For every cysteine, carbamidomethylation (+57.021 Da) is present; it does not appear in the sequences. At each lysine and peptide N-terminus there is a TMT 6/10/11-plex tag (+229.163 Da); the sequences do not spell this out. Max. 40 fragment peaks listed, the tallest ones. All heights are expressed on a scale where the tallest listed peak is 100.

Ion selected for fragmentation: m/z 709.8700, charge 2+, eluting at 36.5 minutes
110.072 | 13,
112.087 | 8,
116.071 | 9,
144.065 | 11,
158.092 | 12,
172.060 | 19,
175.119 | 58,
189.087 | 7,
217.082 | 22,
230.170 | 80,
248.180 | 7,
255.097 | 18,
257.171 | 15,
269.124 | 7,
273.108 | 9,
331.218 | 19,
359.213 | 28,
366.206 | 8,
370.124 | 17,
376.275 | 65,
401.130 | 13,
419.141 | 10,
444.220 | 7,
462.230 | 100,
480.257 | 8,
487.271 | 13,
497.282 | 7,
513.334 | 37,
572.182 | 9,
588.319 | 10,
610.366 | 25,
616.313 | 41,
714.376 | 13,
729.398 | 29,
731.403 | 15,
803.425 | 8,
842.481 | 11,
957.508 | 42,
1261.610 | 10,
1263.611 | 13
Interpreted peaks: 175.12 y1 +R; 462.23 y4 +ASE; 803.43 y7 +LLD; 359.21 b1 +E; 487.27 b2 +Q; 616.31 b3 +E; 729.40 b4 +L; 842.48 b5 +L; 957.51 b6 +D; 158.09 y1-NH3; 444.22 y4-H2O; 331.22 a1; 588.32 a3; 189.09 SE-CO internal; 217.08 SE internal; 112.09 Imm-R-NH3; 230.17 cleaved tag
Best hit: EQELLDASER [0.99]
Elemental formula: C56[13C]4H100N15[15N]O23; Monoisotopic mass: 1417.7252 Da; Bonds covered: 7 of 9; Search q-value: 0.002; Precursor neutral mass: 1417.725 Da

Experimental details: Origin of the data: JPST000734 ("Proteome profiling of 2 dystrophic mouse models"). Sampled organism(s): Mus musculus. The sample: strain: C57BL/6 background; material: tibialis anterior muscle; health: mixed: healthy and Duchenne muscular dystrophy models; time: 16 weeks of age; multiplexed genotypes: wild type, mdx, mdx52 (3 mice each); fraction: IEF fraction 12. Digested with trypsin. MS2 spectra: HCD, acquired on Q Exactive.